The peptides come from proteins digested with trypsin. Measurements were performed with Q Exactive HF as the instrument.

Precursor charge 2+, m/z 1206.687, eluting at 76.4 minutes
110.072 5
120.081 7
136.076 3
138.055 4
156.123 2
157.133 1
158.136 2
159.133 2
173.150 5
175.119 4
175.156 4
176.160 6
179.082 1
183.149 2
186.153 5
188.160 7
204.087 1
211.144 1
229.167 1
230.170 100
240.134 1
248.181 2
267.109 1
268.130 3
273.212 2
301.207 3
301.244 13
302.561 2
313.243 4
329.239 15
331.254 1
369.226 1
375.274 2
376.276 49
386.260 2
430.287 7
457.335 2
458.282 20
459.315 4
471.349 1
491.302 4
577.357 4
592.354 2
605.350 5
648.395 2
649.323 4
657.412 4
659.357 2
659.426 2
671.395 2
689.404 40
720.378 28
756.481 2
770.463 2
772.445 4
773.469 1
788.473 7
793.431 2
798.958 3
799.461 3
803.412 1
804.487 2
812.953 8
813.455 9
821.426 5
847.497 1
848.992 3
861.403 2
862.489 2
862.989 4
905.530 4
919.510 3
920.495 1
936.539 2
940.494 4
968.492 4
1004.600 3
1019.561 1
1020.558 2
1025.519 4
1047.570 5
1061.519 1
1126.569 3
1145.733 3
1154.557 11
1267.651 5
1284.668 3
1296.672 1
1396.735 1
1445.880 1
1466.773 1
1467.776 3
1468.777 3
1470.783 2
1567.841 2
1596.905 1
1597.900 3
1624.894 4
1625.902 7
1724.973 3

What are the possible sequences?
(tmt)-VEFDTFGELK(tmt)VPTDK(tmt)
Probability correct: 0.99
Next best: none

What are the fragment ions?
F immonium at 120.081, whole tag at 230.170, a1 at 301.244, b1 at 329.239, y1 at 376.276, a2 at 430.287, internal-K(tmt)V at 457.335, b2 at 458.282, internal-LK(tmt) at 471.349, y2 at 491.302, a3 at 577.357, y3 at 592.354, b3 at 605.350, internal-GELK(tmt) at 657.412, y4-H2O at 671.395, y4 at 689.404, b4 at 720.378, y5-H2O at 770.463, y5 at 788.473, a5 at 793.431, b5-H2O at 803.412, b10++ at 812.953, b10++ isotope at 813.455, b5 at 821.426, b11++ at 862.489, b11++ isotope at 862.989, a6 at 940.494, b6 at 968.492, b7 at 1025.519, a8 at 1126.569, y6 at 1145.733, b8 at 1154.557, b9 at 1267.651, a10 at 1596.905, b10 at 1624.894, b10 isotope at 1625.902

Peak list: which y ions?
y1, y2, y3, y4, y5 and y6.